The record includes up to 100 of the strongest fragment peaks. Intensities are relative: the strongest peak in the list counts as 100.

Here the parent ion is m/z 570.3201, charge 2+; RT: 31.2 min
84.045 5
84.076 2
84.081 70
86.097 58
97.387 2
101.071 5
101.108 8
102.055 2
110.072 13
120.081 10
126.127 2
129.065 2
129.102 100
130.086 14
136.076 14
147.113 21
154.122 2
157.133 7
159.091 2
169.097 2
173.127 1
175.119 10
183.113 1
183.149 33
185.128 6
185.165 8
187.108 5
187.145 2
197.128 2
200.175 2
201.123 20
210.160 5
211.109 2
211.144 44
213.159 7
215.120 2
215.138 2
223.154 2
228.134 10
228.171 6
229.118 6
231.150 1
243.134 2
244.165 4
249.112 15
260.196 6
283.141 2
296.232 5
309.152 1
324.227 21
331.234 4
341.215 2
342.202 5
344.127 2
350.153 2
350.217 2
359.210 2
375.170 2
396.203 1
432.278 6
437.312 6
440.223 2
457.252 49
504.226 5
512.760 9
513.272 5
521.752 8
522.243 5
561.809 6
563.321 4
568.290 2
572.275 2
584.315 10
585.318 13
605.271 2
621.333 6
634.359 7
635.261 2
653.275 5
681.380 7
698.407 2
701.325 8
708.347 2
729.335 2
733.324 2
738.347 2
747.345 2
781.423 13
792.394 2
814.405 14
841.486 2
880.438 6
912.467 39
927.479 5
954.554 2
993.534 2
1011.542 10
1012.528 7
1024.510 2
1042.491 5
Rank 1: KVMFAMTAIK [99%]
PTMs: none | Calculated monoisotopic mass: 1138.6243 Da | Mass error: +1.2 ppm | Share of listed intensity explained: 51% | Bond coverage: 9 of 9 | Neutral mass: 1138.626 Da | Order not shown by the fragments: none
Peak labels:
mz,ion
84.081,Imm-K-NH3
86.097,Imm-L/I
101.108,a1
120.081,Imm-F
129.102,y1-H2O
130.086,y1-NH3
147.113,y1
200.175,a2
210.160,b2-H2O
211.144,b2-NH3
228.171,b2
260.196,y2
331.234,y3
350.153,internal-MFA
359.210,b3
375.170,internal-AMTA
396.203,b7-H2O²⁺
432.278,y4
561.809,p-NH3²⁺
563.321,y5
634.359,y6
781.423,y7
880.438,b8
912.467,y8
993.534,b9
1011.542,y9

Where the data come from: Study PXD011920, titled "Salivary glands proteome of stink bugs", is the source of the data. Salivary glands of four mature females per species dissected, sonicated in extraction buffer, centrifuged; reduced, alkylated, 2D Clean-Up Kit, in-solution trypsin digestion; nanoLC-ESI Q Exactive Plus, positive mode. Conditions of this sample: material: salivary glands (mature females); extract: soluble protein, trypsin digest. The protein sample was treated with trypsin for digestion. Analysis was carried out on Q Exactive Plus.